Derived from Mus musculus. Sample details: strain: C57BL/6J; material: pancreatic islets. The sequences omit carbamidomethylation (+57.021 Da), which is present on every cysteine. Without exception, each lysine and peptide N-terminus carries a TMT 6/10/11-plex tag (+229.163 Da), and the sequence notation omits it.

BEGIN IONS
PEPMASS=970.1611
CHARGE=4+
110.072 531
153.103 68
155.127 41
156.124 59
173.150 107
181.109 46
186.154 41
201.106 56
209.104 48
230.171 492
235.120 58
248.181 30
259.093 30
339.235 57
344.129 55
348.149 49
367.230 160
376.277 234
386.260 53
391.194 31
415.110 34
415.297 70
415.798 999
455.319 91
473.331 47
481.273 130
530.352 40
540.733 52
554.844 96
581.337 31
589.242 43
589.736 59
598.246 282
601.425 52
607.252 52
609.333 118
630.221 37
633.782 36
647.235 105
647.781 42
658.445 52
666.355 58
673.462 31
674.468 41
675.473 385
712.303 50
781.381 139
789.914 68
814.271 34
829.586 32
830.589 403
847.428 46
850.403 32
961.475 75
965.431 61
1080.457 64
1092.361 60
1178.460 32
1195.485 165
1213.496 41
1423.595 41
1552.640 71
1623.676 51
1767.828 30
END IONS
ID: HNQGDS[+79.9663]DDDVEEAHPMDGNDS[+79.9663]DYDPKK
Estimated confidence: high
Mods: phosphorylation on S6 and phosphorylation on S21
Molecular formula: C145[13C]12H238N39[15N]3O66P2S
Error: +2.2 ppm
Bonds covered: 9 of 26
Residues the ladder does not order: S6-D9, V10-D22, Y23-D24, P25-K26
Peak assignments: 110.07 [imm H], 181.11 [int AH-28], 209.10 [int AH], 230.17 [intact tag], 235.12 [int HP], 259.09 [int EE], 339.24 [a_1], 344.13 [int PMD], 367.23 [b_1], 376.28 [y_1], 391.19 [b_5(2+)], 415.80 [y_3(2+)], 455.32 [int PK], 481.27 [b_2], 540.73 [b_8-98(2+)], 554.84 [y_5(2+)], 581.34 [a_3], 598.25 [b_9-98(2+)], 609.33 [b_3], 630.22 [int PMDGND], 647.24 [b_9(2+)], 647.78 [b_10-98(2+)], 666.36 [b_4], 712.30 [b_11-98(2+)], 781.38 [b_5], 789.91 [y_10-98(2+)], 830.59 [y_3], 847.43 [y_11-98(2+)], 850.40 [b_6-98], 961.48 [y_13-98(2+)], 965.43 [b_7-98], 1080.46 [b_8-98], 1195.49 [b_9-98], 1423.60 [b_11-98], 1552.64 [b_12-98], 1623.68 [b_13-98]